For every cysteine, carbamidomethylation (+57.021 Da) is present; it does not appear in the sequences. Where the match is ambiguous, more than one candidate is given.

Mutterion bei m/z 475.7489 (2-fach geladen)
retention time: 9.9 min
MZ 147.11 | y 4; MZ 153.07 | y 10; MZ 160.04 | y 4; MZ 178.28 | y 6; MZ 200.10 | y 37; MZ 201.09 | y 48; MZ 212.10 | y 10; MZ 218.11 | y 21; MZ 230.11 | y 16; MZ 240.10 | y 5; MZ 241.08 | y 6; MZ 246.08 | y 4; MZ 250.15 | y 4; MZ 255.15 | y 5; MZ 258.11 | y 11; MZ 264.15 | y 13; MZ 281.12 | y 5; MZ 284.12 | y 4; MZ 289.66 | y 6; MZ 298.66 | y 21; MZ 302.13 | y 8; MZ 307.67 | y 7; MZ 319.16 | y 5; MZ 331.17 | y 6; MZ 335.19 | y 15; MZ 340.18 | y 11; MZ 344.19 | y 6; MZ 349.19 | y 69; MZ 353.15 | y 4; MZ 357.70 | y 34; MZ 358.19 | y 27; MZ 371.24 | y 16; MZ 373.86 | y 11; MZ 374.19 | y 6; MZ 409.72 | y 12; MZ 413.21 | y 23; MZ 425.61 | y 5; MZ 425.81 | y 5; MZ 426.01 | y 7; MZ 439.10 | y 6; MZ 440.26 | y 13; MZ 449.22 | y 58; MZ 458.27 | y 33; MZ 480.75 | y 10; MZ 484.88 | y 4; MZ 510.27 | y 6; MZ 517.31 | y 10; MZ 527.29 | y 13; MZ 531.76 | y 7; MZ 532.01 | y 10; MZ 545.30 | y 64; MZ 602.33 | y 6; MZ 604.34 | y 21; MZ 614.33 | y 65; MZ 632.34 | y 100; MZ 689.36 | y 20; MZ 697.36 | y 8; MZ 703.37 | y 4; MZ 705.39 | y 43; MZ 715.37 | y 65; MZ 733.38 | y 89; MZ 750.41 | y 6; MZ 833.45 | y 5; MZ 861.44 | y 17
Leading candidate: RTLSSSTQA
Match confidence: 99%
Other possibilities: none
Molecular formula: C37H67N13O16; Theoretical neutral mass: 949.4829 Da; Precursor mass error: +0.4 ppm; Bonds covered: 6 of 8; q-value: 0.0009; Termini: one end was not made by the enzyme; Stretches of unproven order: R1-L3
Marked peaks: y2-H2O 200.10, y2-NH3 201.09, internal TQ-H2O 212.10, y2 218.11, internal TQ 230.11, b5-H2O^2+ 264.15, y3-NH3 302.13, b6-H2O^2+ 307.67, y3 319.16, b7-H2O^2+ 358.19, b3 371.24, b4-H2O 440.26, b4 458.27, a5 517.31, b5-H2O 527.29, b5 545.30, a6 604.34, b6-H2O 614.33, b6 632.34, a7 705.39, b7-H2O 715.37, b7 733.38, a8 833.45, b8 861.44

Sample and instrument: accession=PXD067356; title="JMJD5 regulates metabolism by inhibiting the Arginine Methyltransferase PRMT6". Organisms in this study: Homo sapiens and Mus musculus. Conditions of this sample: genotype: JMJD5 catalytically dead mutant. Enzymatic digestion was performed using trypsin. Instrument: Orbitrap Fusion Lumos; fragmentation: HCD.